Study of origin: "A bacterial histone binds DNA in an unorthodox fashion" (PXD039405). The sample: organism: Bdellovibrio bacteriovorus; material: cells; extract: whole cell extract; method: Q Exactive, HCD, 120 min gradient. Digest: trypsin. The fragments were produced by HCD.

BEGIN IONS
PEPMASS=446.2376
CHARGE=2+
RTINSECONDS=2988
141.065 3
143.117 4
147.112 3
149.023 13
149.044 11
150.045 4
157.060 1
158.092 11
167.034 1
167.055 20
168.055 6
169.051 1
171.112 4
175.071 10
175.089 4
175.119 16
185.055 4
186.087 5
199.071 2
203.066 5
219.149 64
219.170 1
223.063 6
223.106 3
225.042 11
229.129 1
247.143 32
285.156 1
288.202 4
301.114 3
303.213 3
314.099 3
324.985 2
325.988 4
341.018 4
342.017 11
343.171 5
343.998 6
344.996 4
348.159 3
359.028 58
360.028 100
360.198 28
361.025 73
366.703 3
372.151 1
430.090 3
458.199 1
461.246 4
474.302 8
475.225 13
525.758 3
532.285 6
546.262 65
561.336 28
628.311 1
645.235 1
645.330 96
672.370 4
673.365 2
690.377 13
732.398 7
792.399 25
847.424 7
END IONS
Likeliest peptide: VFVADNAR (0.99)
PTMs: none | Bond coverage: 6 of 7 | Protein: Bacterial transferase family protein (Bd2082, Q6MLD0) | Neutral mass: 890.461 Da | Order taken from the database: N6-A7
Ion assignments: y_1 +R (175.119) | y_3 +NA (360.198) | y_4 +D (475.225) | y_5 +A (546.262) | y_6 +V (645.330) | y_7 +F (792.399) | b_2 +VF (247.143) | y_1-NH3 (158.092) | y_3-NH3 (343.171) | y_4-NH3 (458.199) | b_6-H2O (628.311) | a_2 (219.149) | internal VA-CO (143.117) | internal VA (171.112) | internal NA (186.087) | internal ADN (301.114) | internal ADNA (372.151)